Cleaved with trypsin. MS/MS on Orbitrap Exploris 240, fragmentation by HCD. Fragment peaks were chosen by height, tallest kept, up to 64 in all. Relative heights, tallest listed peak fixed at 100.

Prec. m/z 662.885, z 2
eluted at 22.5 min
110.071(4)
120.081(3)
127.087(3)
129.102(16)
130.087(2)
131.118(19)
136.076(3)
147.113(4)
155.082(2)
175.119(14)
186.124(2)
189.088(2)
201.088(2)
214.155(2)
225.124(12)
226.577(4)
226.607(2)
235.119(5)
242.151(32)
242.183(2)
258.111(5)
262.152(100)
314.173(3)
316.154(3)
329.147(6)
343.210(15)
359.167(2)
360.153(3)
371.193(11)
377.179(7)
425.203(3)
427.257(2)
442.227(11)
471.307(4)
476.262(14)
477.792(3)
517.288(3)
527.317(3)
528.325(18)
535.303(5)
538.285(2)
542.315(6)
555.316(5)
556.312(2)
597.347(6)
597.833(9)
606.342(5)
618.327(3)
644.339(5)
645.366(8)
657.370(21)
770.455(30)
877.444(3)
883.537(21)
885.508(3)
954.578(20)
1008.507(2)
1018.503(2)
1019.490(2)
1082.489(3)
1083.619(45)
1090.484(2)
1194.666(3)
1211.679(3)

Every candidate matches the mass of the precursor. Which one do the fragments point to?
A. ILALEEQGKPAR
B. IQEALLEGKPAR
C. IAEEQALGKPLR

B.

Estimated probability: 99%
Matched peaks:
y10+ 1083.619
b2+ 242.151
y7+ 770.455
y6+ 657.370
y8+ 883.537
y9+ 954.578
y5+ 528.325
y3+ 343.210
y1+ 175.119
b2-NH3+ 225.124
b3+ 371.193
b4+ 442.227
y11-NH3++ 597.833
QEA internal 329.147
y10++ 542.315
b5+ 555.316
QE internal 258.111
y11++ 606.342
y4+ 471.307
b4-NH3+ 425.203
EAL internal 314.173
a5+ 527.317
y11+ 1211.679
y9++ 477.792
EALL internal 427.257
b5-NH3+ 538.285
a2+ 214.155
GK internal 186.124
EA internal 201.088